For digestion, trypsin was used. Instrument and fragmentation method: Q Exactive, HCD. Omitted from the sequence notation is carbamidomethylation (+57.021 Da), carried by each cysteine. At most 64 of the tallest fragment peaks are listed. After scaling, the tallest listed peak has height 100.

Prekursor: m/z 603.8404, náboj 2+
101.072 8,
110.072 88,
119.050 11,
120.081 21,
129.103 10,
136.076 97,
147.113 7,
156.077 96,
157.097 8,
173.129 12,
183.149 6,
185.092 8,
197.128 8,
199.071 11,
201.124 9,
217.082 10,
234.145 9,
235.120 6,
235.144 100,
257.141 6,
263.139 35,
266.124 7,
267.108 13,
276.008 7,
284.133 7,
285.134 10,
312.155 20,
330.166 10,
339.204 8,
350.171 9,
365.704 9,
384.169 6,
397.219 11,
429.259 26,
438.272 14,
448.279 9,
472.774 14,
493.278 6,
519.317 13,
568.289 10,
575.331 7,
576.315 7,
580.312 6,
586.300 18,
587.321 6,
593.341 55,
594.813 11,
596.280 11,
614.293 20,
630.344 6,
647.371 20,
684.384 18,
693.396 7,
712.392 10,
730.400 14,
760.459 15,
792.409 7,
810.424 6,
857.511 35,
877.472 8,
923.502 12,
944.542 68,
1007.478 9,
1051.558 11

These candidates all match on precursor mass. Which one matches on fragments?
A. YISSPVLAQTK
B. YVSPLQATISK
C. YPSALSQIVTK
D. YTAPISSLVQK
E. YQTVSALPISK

B, peptide YVSPLQATISK. b and y ions that find a matching peak: 1 for A, 12 for B, 1 for C, 1 for D and 2 for E.

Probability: 0.99
Identified fragments: 101.07 = imm. Q, 129.10 = y1-H2O, 136.08 = imm. Y, 147.11 = y1, 234.15 = y2, 235.14 = a2, 263.14 = b2, 339.20 = int(PLQ), 350.17 = b3, 429.26 = y8++, 448.28 = y4, 472.77 = y9++, 519.32 = y5, 630.34 = y6-NH3, 647.37 = y6, 760.46 = y7, 857.51 = y8, 944.54 = y9